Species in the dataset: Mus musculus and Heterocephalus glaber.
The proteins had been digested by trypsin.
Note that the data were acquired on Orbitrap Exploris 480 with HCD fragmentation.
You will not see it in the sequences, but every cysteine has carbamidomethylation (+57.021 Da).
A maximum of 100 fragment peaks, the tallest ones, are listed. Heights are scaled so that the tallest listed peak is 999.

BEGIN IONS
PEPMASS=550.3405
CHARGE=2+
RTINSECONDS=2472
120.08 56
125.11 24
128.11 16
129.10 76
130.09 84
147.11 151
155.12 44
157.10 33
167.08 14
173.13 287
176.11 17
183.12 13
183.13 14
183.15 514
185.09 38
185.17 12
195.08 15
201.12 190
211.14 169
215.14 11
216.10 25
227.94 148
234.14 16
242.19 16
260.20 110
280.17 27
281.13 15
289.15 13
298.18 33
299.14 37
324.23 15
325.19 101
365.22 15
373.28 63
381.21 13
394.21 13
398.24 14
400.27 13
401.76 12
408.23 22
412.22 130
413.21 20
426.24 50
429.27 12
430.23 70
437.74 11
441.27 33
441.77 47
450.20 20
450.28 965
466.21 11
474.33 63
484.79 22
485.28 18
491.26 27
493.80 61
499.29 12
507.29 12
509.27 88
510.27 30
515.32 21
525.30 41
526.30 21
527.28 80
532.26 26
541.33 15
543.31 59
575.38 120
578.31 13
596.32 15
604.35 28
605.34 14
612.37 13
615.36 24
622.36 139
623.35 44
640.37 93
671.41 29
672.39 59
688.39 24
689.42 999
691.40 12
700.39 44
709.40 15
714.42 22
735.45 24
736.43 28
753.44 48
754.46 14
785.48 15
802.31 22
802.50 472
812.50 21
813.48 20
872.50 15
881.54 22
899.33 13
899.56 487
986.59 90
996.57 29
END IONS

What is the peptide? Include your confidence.
LSPINTTLLK, probability 99%

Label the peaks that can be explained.
y6+ 689.42
y8++ 450.28
PI-CO internal 183.15
y8+ 899.56
y7+ 802.50
a2+ 173.13
b2+ 201.12
PI internal 211.14
y1+ 147.11
SPIN internal 412.22
y5+ 575.38
y2+ 260.20
PIN internal 325.19
PINTTL internal 640.37
y9+ 986.59
y1-NH3+ 130.09
PINTT internal 527.28
y1-H2O+ 129.10
INTT internal 430.23
y4+ 474.33
y3+ 373.28
y9++ 493.80
y6-NH3+ 672.39
PINT internal 426.24
y8-NH3++ 441.77
b5+ 525.30
SP internal 185.09
y8-H2O++ 441.27
b3+ 298.18
SP-CO internal 157.10
y6-H2O+ 671.41
b3-H2O+ 280.17
NT internal 216.10
y8-H2O+ 881.54
y9-H2O++ 484.79
y9-NH3++ 485.28
y2-H2O+ 242.19
precursor-H2O++ 541.33
y7-NH3+ 785.48
SP-H2O internal 167.08
TTLL internal 429.27
b5-H2O+ 507.29
y7++ 401.76
TL internal 215.14

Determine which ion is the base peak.
m/z 689.42, ion y6+, the last 6 residues (NTTLLK), charge 1+.

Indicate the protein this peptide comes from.
Protein NDRG3 (Ndrg3, G5B832, Heterocephalus glaber), residues 277 to 286.

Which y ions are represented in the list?
y1, y2, y3, y4, y5, y6, y7, y8 and y9.

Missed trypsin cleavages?
It has none.